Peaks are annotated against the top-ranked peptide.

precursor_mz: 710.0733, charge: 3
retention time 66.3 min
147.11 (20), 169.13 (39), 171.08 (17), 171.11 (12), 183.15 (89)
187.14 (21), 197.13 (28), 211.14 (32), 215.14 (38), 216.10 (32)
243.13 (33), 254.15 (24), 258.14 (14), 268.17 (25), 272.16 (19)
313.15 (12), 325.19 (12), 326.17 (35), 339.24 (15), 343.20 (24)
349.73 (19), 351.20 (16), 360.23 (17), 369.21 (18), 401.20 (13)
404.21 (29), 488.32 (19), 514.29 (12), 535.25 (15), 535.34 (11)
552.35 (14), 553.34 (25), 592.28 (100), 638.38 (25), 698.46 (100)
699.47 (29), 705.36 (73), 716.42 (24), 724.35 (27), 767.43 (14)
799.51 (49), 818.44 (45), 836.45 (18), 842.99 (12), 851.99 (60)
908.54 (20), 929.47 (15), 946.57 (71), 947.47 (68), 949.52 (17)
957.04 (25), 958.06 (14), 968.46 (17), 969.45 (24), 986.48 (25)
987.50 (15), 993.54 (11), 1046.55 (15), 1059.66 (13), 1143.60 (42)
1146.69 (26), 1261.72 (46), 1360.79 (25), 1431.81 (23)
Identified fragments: y_1 = 147.11, b_3 = 216.10, LGT-H2O internal = 254.15, PLG internal = 268.17, LGT internal = 272.16, b_4 = 313.15, PIK internal = 339.24, y_3-NH3 = 343.20, y_6^2 = 349.73, y_3 = 360.23, PLGT internal = 369.21, y_4 = 488.32, PIKNV internal = 552.35, PLGTIA internal = 553.34, y_18^3 = 638.38, y_6 = 698.46, y_13^2 = 716.42, y_7 = 799.51, y_16-H2O^2 = 842.99, y_16^2 = 851.99, y_17^2 = 908.54, y_8 = 946.57, y_9 = 1059.66, y_10 = 1146.69, y_11 = 1261.72, y_12 = 1360.79, y_13 = 1431.81
Possible identities:
1. SGAPLGTIAVDSIFTPIKNVK: tentative, 50%
2. SGAPIGTIAVDSIFTPIKNVK: tentative, 50%
Observed mass: 2127.198 Da

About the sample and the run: The sample under study is from Maribacter sp. MAR_2009_72. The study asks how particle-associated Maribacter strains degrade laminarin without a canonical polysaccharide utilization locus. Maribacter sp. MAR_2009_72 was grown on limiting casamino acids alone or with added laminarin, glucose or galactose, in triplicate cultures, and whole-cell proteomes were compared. Sample details: strain: MAR_2009_72 (DSM 29384); material: cells; medium: HaHa_100V with 0.3 g/L casamino acids; treatment: galactose; dose: 2 g/L; time: harvest at OD600 0.25. Peptides were generated by digestion with trypsin. Recorded with HCD fragmentation (instrument: Q Exactive HF).